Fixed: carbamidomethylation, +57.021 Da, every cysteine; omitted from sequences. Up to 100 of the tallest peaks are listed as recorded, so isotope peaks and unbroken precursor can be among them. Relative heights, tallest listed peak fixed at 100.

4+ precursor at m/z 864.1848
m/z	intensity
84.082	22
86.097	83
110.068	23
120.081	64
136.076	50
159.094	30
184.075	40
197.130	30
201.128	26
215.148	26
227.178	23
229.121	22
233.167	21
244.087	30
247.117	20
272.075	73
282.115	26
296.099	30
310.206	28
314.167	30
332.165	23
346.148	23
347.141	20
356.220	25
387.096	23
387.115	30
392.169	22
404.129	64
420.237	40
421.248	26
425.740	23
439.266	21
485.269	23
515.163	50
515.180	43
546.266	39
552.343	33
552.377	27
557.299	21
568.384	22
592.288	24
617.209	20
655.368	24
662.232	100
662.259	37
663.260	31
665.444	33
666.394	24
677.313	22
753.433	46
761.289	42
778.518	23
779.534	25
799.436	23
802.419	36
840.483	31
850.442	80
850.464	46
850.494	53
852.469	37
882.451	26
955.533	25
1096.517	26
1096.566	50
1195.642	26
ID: (pyro)-QCDQFVAEYEPVLIEILVEVMDPSFVCLK (90%)
Chemical formula: C157H241N33O48S3 | Theoretical neutral mass: 3452.6594 Da | Precursor error: +14.7 ppm | Bond coverage: 7 of 28 | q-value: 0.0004 | Protein match: Prosaposin (PSAP, P07602) | Species: Homo sapiens | Residues whose order the peaks leave open: Q1-C2, A7-V20, M21-D22, P23-K29
Peak identities: 850.442 = y7, 1096.517 = y9, 272.075 = b2, 387.096 = b3, 515.163 = b4, 662.232 = b5, 761.289 = b6, 356.220 = LIE internal, 552.343 = PVLIE internal, 84.082 = immonium K-NH3, 86.097 = immonium L/I, 120.081 = immonium F, 136.076 = immonium Y

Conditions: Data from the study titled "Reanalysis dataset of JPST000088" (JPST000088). The biological material was derived from Homo sapiens. Raw data were re-searched with three search engines and a combined score under target-decoy FDR control. Runs are repeated analyses of the same fibroblast line, with no experimental groups. Protease for the digest: trypsin. Note that the instrument was TripleTOF 5600.